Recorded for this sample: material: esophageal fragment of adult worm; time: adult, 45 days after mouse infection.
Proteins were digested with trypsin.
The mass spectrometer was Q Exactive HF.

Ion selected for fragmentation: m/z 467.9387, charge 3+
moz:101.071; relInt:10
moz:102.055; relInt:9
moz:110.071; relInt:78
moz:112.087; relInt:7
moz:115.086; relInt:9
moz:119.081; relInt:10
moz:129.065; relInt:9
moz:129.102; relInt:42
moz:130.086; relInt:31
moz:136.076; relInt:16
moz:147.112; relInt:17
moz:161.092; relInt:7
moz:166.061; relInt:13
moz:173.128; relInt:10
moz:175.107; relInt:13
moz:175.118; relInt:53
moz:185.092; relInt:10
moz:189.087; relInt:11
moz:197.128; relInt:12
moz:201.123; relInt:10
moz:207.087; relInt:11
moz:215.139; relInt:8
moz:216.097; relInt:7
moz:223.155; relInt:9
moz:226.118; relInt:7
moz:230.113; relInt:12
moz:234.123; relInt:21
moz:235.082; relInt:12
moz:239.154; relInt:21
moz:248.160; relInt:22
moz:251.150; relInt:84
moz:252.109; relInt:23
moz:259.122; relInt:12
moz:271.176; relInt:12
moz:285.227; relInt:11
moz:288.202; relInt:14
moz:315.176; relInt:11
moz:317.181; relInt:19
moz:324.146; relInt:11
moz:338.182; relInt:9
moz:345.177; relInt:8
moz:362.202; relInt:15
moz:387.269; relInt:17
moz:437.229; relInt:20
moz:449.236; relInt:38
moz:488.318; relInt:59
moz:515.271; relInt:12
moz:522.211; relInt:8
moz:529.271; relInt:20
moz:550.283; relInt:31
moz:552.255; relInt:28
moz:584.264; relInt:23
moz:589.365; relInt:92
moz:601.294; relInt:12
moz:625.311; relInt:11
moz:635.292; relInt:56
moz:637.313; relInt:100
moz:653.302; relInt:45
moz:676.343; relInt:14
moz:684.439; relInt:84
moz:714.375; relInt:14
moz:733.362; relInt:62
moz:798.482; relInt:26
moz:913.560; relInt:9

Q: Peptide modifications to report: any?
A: Nope.

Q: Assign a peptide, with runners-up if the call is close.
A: TQKLENVTTVLR, 99%

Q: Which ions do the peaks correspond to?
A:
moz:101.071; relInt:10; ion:immonium Q
moz:102.055; relInt:9; ion:immonium E
moz:110.071; relInt:78; ion:?
moz:112.087; relInt:7; ion:immonium R-NH3
moz:115.086; relInt:9; ion:?
moz:119.081; relInt:10; ion:?
moz:129.065; relInt:9; ion:?
moz:129.102; relInt:42; ion:?
moz:130.086; relInt:31; ion:?
moz:136.076; relInt:16; ion:?
moz:147.112; relInt:17; ion:?
moz:161.092; relInt:7; ion:?
moz:166.061; relInt:13; ion:?
moz:173.128; relInt:10; ion:?
moz:175.107; relInt:13; ion:?
moz:175.118; relInt:53; ion:y1
moz:185.092; relInt:10; ion:?
moz:189.087; relInt:11; ion:?
moz:197.128; relInt:12; ion:?
moz:201.123; relInt:10; ion:?
moz:207.087; relInt:11; ion:?
moz:215.139; relInt:8; ion:?
moz:216.097; relInt:7; ion:?
moz:223.155; relInt:9; ion:?
moz:226.118; relInt:7; ion:?
moz:230.113; relInt:12; ion:b2
moz:234.123; relInt:21; ion:?
moz:235.082; relInt:12; ion:?
moz:239.154; relInt:21; ion:?
moz:248.160; relInt:22; ion:?
moz:251.150; relInt:84; ion:?
moz:252.109; relInt:23; ion:?
moz:259.122; relInt:12; ion:?
moz:271.176; relInt:12; ion:y2-NH3
moz:285.227; relInt:11; ion:?
moz:288.202; relInt:14; ion:y2
moz:315.176; relInt:11; ion:?
moz:317.181; relInt:19; ion:?
moz:324.146; relInt:11; ion:?
moz:338.182; relInt:9; ion:?
moz:345.177; relInt:8; ion:?
moz:362.202; relInt:15; ion:?
moz:387.269; relInt:17; ion:y3
moz:437.229; relInt:20; ion:?
moz:449.236; relInt:38; ion:b8-NH3^2
moz:488.318; relInt:59; ion:y4
moz:515.271; relInt:12; ion:?
moz:522.211; relInt:8; ion:?
moz:529.271; relInt:20; ion:?
moz:550.283; relInt:31; ion:?
moz:552.255; relInt:28; ion:?
moz:584.264; relInt:23; ion:?
moz:589.365; relInt:92; ion:y5
moz:601.294; relInt:12; ion:?
moz:625.311; relInt:11; ion:?
moz:635.292; relInt:56; ion:?
moz:637.313; relInt:100; ion:?
moz:653.302; relInt:45; ion:?
moz:676.343; relInt:14; ion:?
moz:684.439; relInt:84; ion:?
moz:714.375; relInt:14; ion:b6
moz:733.362; relInt:62; ion:?
moz:798.482; relInt:26; ion:?
moz:913.560; relInt:9; ion:?
Further peaks fit a co-eluting peptide: LHWDTLSTSNTK [z=3] - 147.112 -> y1 | 248.160 -> y2 | 251.150 -> b2 | 362.202 -> y3 | 437.229 -> b3 | 550.283 -> y5 | 552.255 -> b4 | 637.313 -> y6 | 653.302 -> b5